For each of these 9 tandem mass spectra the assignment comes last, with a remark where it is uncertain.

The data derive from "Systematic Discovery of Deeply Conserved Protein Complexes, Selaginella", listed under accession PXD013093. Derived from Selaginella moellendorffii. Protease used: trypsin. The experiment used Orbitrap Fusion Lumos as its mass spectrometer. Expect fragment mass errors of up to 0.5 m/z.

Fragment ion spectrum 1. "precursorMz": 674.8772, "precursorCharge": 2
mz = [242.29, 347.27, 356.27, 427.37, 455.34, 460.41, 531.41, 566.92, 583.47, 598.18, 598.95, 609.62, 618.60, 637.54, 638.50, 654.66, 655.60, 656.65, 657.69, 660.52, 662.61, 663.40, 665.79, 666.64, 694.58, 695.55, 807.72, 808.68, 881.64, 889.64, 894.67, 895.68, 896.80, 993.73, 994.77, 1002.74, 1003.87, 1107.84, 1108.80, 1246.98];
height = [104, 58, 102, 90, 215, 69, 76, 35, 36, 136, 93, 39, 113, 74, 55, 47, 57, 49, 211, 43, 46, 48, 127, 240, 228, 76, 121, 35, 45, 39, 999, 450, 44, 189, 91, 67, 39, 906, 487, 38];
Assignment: LQNVSIYALAEK
Reliability: very strong
Other candidates: n/a
Theoretical neutral mass: 1347.7398 Da
Intensity explained: 81%
Peak assignments:
| m/z | ion |
|---|---|
| 347.27 | y3 |
| 460.41 | y4 |
| 531.41 | y5 |
| 694.58 | y6 |
| 807.72 | y7 |
| 894.67 | y8 |
| 993.73 | y9 |
| 1107.84 | y10 |
| 618.60 | y11^2 |
| 242.29 | b2 |
| 356.27 | b3 |
| 455.34 | b4 |
| 655.60 | b6 |
| 889.64 | b8 |
| 1002.74 | b9 |
| 609.62 | y11-H2O^2 |
| 637.54 | b6-H2O |
| 427.37 | a4 |
| 665.79 | parent-H2O^2 |
| 695.55 | y6 M+1 |
| 808.68 | y7 M+1 |
| 895.68 | y8 M+1 |
| 994.77 | y9 M+1 |
| 1003.87 | b9 M+1 |
| 1108.80 | y10 M+1 |

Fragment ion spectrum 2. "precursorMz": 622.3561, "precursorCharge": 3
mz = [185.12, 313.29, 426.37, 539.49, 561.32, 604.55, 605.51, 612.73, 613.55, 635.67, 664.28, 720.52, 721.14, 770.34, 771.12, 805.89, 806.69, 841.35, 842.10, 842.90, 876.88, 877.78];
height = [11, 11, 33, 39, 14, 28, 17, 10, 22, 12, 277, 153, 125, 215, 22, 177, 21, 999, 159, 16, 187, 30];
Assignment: IAAAVLGFYSAGIENLKK
Reliability: strong
Other candidates: n/a
Theoretical neutral mass: 1864.0458 Da
Intensity explained: 82%
Peak assignments:
| m/z | ion |
|---|---|
| 664.28 | y12^2 |
| 720.52 | y13^2 |
| 770.34 | y14^2 |
| 805.89 | y15^2 |
| 841.35 | y16^2 |
| 876.88 | y17^2 |
| 185.12 | b2 |
| 426.37 | b5 |
| 539.49 | b6 |
| 613.55 | y5-H2O |

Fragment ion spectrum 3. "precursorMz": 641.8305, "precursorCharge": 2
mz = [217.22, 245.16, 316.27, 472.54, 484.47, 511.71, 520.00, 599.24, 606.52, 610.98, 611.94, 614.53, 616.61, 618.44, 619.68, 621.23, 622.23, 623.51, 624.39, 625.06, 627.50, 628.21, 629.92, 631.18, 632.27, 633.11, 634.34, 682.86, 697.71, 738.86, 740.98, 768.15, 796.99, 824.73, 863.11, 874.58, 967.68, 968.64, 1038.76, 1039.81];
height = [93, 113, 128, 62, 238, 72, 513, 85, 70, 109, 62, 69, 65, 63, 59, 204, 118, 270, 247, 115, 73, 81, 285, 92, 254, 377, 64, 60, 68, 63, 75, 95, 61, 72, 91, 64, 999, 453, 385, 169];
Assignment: MIAPFFNDLSK
Reliability: weak
Other candidates: n/a
Peak assignments:
| m/z | ion |
|---|---|
| 967.68 | y8 |
| 484.47 | y8^2 |
| 1038.76 | y9 |
| 520.00 | y9^2 |
| 245.16 | b2 |
| 316.27 | b3 |
| 217.22 | a2 or y2-NH3 |
| 633.11 | parent-H2O^2 |
| 968.64 | y8 M+1 |
| 1039.81 | y9 M+1 |

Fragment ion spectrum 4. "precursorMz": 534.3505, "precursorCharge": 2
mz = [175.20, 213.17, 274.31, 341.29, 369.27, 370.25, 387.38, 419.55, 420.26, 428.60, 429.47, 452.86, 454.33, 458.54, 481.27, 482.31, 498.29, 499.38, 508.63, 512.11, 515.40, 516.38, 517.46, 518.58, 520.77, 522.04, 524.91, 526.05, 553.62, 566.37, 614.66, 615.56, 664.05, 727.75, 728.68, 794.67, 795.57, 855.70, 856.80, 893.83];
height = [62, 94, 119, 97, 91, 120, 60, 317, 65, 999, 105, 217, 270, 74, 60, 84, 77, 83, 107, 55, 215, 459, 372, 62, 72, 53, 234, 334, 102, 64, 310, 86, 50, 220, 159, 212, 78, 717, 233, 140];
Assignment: LVQLVQLVR
Reliability: very strong
Other candidates: n/a
Theoretical neutral mass: 1066.6863 Da
Intensity explained: 58%
Peak assignments:
| m/z | ion |
|---|---|
| 175.20 | y1 |
| 274.31 | y2 |
| 387.38 | y3 |
| 515.40 | y4 |
| 614.66 | y5 |
| 727.75 | y6 |
| 855.70 | y7 |
| 428.60 | y7^2 |
| 213.17 | b2 |
| 341.29 | b3 |
| 454.33 | b4 |
| 553.62 | b5 |
| 794.67 | b7 |
| 893.83 | b8 |
| 369.27 | y3-H2O |
| 370.25 | y3-NH3 |
| 615.56 | y5 M+1 |
| 795.57 | b7 M+1 |
| 856.80 | y7 M+1 |

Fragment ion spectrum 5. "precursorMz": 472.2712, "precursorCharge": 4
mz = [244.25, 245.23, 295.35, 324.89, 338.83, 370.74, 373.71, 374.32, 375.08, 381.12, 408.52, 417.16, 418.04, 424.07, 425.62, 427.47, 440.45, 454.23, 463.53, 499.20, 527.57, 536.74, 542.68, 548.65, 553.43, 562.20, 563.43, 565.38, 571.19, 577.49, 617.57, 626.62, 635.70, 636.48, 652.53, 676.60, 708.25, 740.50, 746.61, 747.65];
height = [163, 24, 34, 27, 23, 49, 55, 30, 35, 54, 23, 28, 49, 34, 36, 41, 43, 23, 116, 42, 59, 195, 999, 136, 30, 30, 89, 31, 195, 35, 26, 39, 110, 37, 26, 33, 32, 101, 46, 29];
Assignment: LKDFLESGTVKPVIDPK
Reliability: strong
Other candidates: n/a
Theoretical neutral mass: 1885.0561 Da
Intensity explained: 31%
Peak assignments:
| m/z | ion |
|---|---|
| 244.25 | y2 |
| 527.57 | y10^2 |
| 635.70 | y12^2 |
| 617.57 | b5 |
| 746.61 | b6 |
| 548.65 | b15^3 |
| 553.43 | y5-H2O |
| 536.74 | b10-H2O^2 |
| 571.19 | y11^2 or y5 |
| 747.65 | b6 M+1 |

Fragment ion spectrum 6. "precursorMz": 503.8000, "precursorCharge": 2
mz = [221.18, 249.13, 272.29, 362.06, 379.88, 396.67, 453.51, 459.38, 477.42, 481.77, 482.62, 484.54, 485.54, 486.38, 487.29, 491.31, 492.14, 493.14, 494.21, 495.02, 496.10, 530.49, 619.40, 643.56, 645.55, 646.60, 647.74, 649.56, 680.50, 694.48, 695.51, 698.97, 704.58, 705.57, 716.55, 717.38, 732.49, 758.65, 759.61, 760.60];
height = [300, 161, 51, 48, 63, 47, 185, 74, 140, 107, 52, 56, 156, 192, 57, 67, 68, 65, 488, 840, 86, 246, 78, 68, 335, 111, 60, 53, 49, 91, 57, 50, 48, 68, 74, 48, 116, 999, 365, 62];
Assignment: TFLDAAIKK
Reliability: very strong
Other candidates: n/a
Theoretical neutral mass: 1005.5859 Da
Intensity explained: 63%
Peak assignments:
| m/z | ion |
|---|---|
| 530.49 | y5 |
| 645.55 | y6 |
| 758.65 | y7 |
| 379.88 | y7^2 |
| 453.51 | y8^2 |
| 249.13 | b2 |
| 477.42 | b4 |
| 619.40 | b6 |
| 732.49 | b7 |
| 221.18 | a2 |
| 495.02 | parent-H2O^2 |
| 646.60 | y6 M+1 |
| 759.61 | y7 M+1 |

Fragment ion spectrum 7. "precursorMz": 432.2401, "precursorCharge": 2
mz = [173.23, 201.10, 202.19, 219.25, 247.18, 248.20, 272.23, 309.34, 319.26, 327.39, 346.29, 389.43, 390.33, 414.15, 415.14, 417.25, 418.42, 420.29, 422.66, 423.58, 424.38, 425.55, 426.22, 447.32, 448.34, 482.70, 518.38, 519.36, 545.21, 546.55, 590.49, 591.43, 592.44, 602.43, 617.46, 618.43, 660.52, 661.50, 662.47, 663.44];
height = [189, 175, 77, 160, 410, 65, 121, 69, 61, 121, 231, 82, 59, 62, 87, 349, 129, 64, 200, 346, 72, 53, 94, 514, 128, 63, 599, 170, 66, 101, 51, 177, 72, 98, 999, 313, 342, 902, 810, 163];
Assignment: VFVAGASGR
Reliability: very strong
Other candidates: n/a
Theoretical neutral mass: 862.4661 Da
Intensity explained: 51%
Peak assignments:
| m/z | ion |
|---|---|
| 319.26 | y3 |
| 447.32 | y5 |
| 518.38 | y6 |
| 617.46 | y7 |
| 309.34 | y7^2 |
| 247.18 | b2 |
| 346.29 | b3 |
| 417.25 | b4 |
| 219.25 | a2 |
| 423.58 | parent-H2O^2 |
| 418.42 | b4 M+1 |
| 448.34 | y5 M+1 |
| 519.36 | y6 M+1 |
| 618.43 | y7 M+1 |

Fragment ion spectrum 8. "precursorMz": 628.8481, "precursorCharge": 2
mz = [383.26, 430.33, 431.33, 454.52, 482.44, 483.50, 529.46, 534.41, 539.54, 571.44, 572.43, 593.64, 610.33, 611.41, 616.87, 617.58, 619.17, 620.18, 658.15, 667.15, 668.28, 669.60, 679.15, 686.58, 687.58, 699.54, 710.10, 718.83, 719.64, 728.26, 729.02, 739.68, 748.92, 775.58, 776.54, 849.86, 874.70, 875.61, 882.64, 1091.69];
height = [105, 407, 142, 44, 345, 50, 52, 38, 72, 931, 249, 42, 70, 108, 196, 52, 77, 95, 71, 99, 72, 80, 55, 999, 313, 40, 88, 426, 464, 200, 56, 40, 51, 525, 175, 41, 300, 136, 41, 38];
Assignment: VSPVVGFPVENL
Reliability: strong
Other candidates: n/a
Theoretical neutral mass: 1255.6812 Da
Intensity explained: 59%
Peak assignments:
| m/z | ion |
|---|---|
| 571.44 | y5 |
| 775.58 | y7 |
| 874.70 | y8 |
| 383.26 | b4 |
| 482.44 | b5 |
| 539.54 | b6 |
| 686.58 | b7 |
| 882.64 | b9 |
| 454.52 | a5 |
| 620.18 | parent-H2O^2 |
| 483.50 | b5 M+1 |
| 572.43 | y5 M+1 |
| 687.58 | b7 M+1 |
| 776.54 | y7 M+1 |
| 875.61 | y8 M+1 |

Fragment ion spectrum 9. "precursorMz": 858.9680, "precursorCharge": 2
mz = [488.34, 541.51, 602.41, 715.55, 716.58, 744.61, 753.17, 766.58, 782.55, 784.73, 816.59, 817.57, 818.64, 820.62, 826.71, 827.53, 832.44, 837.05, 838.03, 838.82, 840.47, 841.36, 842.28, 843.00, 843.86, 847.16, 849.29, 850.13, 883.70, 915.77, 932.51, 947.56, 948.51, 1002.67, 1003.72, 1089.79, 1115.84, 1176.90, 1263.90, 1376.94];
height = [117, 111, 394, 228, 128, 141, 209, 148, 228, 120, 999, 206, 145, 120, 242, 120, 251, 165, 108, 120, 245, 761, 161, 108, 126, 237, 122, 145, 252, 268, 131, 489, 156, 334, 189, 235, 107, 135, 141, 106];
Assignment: VIQLSSSSVTLNNQAR
Reliability: very strong
Other candidates: n/a
Theoretical neutral mass: 1715.9166 Da
Intensity explained: 46%
Peak assignments:
| m/z | ion |
|---|---|
| 488.34 | y4 |
| 602.41 | y5 |
| 816.59 | y7 |
| 915.77 | y8 |
| 1002.67 | y9 |
| 1089.79 | y10 |
| 1263.90 | y12 |
| 1376.94 | y13 |
| 753.17 | y14^2 |
| 541.51 | b5 |
| 1115.84 | b11 |
| 883.70 | b9-H2O |
| 715.55 | y6 or b7 |
| 850.13 | parent-H2O^2 |
| 817.57 | y7 M+1 |
| 1003.72 | y9 M+1 |